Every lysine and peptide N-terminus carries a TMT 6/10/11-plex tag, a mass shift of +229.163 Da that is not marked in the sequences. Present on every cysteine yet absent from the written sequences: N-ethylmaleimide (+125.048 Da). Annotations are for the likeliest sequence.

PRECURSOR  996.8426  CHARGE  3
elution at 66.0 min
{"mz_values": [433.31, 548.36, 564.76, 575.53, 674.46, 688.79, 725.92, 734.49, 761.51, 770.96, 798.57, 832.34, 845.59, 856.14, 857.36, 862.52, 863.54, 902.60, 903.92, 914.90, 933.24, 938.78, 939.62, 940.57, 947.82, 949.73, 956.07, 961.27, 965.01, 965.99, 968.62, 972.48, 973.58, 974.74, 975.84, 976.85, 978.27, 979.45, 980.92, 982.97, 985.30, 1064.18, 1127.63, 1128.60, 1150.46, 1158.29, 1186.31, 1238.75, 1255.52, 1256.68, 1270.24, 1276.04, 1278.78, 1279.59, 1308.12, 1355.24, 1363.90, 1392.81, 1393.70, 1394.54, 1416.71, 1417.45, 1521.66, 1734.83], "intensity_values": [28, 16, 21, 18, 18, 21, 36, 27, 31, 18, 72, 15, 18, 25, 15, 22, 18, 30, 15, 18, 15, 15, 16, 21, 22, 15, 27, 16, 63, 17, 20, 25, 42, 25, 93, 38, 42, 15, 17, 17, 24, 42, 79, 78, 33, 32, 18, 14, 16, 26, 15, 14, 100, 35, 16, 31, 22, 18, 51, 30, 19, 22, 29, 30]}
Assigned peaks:
1278.78  b19^2 or b8
1127.63  y7
798.57  y12^2
1393.70  b9
1064.18  b16^2
725.92  b10^2
1150.46  b7
1158.29  y17^2
761.51  b11^2
1394.54  b9 13C
902.60  b5
1521.66  b11
433.31  y2
734.49  y4
856.14  y13^2
972.48  y6-H2O
862.52  y5
575.53  b3
674.46  b4
548.36  y3
1255.52  y8
1238.75  y8-NH3
Candidates:
1. TE[Methyl]TVCTFQDGALVQHQQWDGK (prob. 85%)
2. other (prob. 15%)
Modified residues: methylation on E2
Molecular formula: C126[13C]8H204N32[15N]2O41S
Theoretical neutral mass: 2987.4853 Da
Error: +6.9 ppm
Bond coverage: 14 of 20
Precursor neutral mass: 2987.506 Da
Order not shown by the fragments: T1-T3, T6-F7, L12-V13, H15-Q16, G20-K21

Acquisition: Derived from Mus musculus. For digestion, trypsin was used. Acquisition details: instrument LTQ Orbitrap Velos, fragmentation CID. Fragment tolerance: 0.5 m/z.